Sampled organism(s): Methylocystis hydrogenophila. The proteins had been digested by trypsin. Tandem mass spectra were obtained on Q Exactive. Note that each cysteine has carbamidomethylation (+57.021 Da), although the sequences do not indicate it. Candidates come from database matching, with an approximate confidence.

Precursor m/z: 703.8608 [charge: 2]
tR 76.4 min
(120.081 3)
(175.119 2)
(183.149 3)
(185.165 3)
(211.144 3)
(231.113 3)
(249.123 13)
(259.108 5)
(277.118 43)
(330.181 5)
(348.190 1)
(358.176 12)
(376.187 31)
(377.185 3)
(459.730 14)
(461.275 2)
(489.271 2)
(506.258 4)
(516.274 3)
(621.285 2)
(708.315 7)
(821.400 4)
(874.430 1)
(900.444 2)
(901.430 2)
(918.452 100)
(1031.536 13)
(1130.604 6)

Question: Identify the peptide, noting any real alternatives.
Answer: EFVIPLSDETTR
Conf.: firm
Also possible: none

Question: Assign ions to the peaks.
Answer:
918.45	y8
277.12	b2
376.19	b3
459.73	y8(2+)
249.12	a2
1031.54	y9
358.18	b3-H2O
708.32	y6
1130.60	y10
259.11	b2-H2O
506.26	y4
821.40	y7
183.15	int(IP-CO)
516.27	y9(2+)
120.08	immonium F
211.14	int(IP)
901.43	y8-NH3
461.28	a4
175.12	y1
900.44	y8-H2O
621.29	y5
489.27	b4
348.19	a3

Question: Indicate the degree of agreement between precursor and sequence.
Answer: Theoretical m/z = 703.8617, thus error = -1.3 ppm.